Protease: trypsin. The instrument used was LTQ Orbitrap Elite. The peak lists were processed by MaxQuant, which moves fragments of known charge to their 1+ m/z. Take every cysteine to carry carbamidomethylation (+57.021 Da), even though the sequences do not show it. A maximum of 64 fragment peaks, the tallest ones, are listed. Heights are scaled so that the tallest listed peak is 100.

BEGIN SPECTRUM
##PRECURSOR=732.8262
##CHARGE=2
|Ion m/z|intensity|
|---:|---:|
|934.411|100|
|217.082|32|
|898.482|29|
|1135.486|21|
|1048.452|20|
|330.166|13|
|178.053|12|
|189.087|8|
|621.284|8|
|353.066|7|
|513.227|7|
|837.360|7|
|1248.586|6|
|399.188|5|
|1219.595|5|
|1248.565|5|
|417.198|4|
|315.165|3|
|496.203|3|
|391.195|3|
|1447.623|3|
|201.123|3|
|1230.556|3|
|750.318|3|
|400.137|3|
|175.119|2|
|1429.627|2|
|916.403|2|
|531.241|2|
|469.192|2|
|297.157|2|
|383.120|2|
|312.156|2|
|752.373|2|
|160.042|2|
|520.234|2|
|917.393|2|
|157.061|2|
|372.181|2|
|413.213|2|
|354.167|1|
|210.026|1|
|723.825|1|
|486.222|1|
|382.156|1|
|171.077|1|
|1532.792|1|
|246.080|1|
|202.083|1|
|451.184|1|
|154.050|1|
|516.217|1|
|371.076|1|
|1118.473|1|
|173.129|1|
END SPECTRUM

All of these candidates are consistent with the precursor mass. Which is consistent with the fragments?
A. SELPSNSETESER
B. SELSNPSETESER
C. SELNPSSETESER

Candidate B: SELSNPSETESER. b and y ions that find a matching peak: 10 for A, 13 for B and 10 for C.

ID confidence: confident
Fragment annotation: y8 934.411, b2 217.082, y10 1135.486, y9 1048.452, b3 330.166, a2 189.087, y5 621.284, b5-H2O 513.227, y7 837.360, b4-H2O 399.188, y11 1248.565, b4 417.198, LSN internal 315.165, y3 391.195, LS internal 201.123, y11-H2O 1230.556, y1 175.119, y8-H2O 916.403, b5 531.241, LSN-H2O internal 297.157, b3-H2O 312.156, y4 520.234, y8-NH3 917.393, precursor-H2O++ 723.825, SN internal 202.083, y9-NH3++ 516.217, LS-CO internal 173.129